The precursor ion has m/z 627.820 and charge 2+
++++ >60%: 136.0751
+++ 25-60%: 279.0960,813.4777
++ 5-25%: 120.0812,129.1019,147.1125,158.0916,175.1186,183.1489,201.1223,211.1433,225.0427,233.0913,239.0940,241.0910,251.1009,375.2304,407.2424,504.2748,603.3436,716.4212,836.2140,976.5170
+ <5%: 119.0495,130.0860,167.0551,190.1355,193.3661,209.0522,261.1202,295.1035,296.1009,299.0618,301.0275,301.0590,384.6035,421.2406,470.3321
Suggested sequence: YDYPIVESIR
Est. probability: 0.99
Also possible: n/a
Modified residues: none
Cleavages seen: 7 of 9
Protein: Glycosyltransferase 2-like domain-containing protein (NITMOv2_3522, A0A0K2GGF4)
Position in protein: 15-24
Stretches of unproven order: Y1-D2, S8-I9
Identified fragments: [(136.08, "Y immonium"), (158.09, "y1-NH3+"), (175.12, "y1+"), (183.15, "internal-PI-CO"), (201.12, "internal-SI"), (211.14, "internal-PI"), (251.10, "a2+"), (261.12, "internal-YP"), (279.10, "b2+"), (375.23, "y3+"), (407.24, "y7++"), (504.27, "y4+"), (603.34, "y5+"), (716.42, "y6+"), (813.48, "y7+")]

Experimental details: Sample source (organism): Nitrospira moscoviensis. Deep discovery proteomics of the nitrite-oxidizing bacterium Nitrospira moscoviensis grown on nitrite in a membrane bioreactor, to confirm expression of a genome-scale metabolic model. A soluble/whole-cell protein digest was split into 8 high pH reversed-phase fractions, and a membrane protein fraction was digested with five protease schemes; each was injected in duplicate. Sample details: run type: fraction series; strain: M-1; genome: NZ_CP011801.1; material: cells; medium: NOB mineral salts medium with nitrite; setting: membrane bioreactor, steady state; extract: soluble protein fraction, high pH reversed-phase fractionated; fraction: high pH fraction 3. Digestion was done with trypsin. Instrument for these spectra: Q Exactive.